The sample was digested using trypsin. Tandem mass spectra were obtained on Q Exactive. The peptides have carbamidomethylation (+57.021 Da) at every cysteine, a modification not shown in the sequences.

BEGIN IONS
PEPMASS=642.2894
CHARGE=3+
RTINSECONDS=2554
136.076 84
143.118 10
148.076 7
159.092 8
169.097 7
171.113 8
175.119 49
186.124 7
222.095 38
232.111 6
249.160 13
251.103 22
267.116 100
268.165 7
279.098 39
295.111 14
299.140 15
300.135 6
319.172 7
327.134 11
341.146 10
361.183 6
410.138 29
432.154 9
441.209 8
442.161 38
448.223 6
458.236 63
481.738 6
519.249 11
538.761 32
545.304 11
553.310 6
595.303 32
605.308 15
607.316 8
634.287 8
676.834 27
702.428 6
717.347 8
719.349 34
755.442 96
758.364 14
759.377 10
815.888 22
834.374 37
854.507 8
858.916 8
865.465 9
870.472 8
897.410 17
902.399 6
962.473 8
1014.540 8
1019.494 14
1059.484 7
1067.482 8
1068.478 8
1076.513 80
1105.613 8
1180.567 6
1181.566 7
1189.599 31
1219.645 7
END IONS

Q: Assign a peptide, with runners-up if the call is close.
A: MYDYYLGGKDNFPADR
Match confidence: 0.99

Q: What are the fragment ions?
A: imm. Y = 136.08 | internal LG-CO = 143.12 | internal PA = 169.10 | internal LG = 171.11 | y1 = 175.12 | internal GK = 186.12 | internal YD-CO = 251.10 | a2 = 267.12 | internal YD = 279.10 | b2 = 295.11 | internal YY-CO = 299.14 | internal YY = 327.13 | y3 = 361.18 | b3 = 410.14 | y4-NH3 = 441.21 | internal YDY = 442.16 | y4 = 458.24 | y8 2+ = 481.74 | y10 2+ = 538.76 | y11 2+ = 595.30 | y5 = 605.31 | y12 2+ = 676.83 | y6 = 719.35 | y13 2+ = 758.36 | y14 2+ = 815.89 | y7 = 834.37 | y15 2+ = 897.41 | y8 = 962.47 | y9 = 1019.49 | y10-NH3 = 1059.48 | y10 = 1076.51 | y11 = 1189.60

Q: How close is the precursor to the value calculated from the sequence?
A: That is an error of +0.1 ppm, since the calculated m/z is 642.2893.

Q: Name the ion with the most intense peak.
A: m/z 267.116 is assigned as a2, that is, the first 2 residues (MY), charge 1+, minus CO.

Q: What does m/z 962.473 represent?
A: At m/z 962.473: y8, corresponding to the last 8 residues (KDNFPADR), charge 1+.